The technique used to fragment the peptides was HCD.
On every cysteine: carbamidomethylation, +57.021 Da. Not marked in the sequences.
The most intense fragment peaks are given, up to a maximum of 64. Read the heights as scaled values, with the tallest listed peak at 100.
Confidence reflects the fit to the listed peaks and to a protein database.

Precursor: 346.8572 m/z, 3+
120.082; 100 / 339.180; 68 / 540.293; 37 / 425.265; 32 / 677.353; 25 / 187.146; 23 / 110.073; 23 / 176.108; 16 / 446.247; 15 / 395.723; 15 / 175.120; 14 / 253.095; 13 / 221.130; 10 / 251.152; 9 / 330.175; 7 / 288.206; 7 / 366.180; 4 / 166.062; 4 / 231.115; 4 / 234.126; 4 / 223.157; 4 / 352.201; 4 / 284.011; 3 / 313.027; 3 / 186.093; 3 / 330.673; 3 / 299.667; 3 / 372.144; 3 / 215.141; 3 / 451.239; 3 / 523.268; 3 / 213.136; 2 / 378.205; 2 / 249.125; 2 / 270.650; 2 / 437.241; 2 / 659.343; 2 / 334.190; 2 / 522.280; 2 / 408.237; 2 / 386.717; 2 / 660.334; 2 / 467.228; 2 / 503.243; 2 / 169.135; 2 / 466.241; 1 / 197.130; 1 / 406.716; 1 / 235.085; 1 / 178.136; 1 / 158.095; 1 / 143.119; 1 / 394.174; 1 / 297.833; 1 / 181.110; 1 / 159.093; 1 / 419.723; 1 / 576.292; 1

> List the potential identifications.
{"FTLHDHLR": "99%"}

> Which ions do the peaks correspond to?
[(110.073, "imm(H)"), (120.082, "imm(F)"), (158.095, "y1-NH3"), (175.120, "y1"), (187.146, "int TL-CO"), (197.130, "int TL-H2O"), (213.136, "y3++"), (215.141, "int TL"), (221.130, "a2"), (223.157, "int LH-CO"), (231.115, "b2-H2O"), (249.125, "b2"), (251.152, "int LH"), (253.095, "int HD"), (270.650, "y4++"), (288.206, "y2"), (297.833, "y7+++"), (330.175, "y5-H2O++"), (334.190, "int TLH-H2O"), (339.180, "y5++"), (352.201, "int TLH"), (366.180, "int LHD"), (386.717, "y6-H2O++"), (395.723, "y6++"), (408.237, "y3-NH3"), (425.265, "y3"), (437.241, "y7-H2O++"), (446.247, "y7++"), (467.228, "int TLHD"), (503.243, "int LHDH"), (522.280, "y4-H2O"), (523.268, "y4-NH3"), (540.293, "y4"), (659.343, "y5-H2O"), (677.353, "y5")]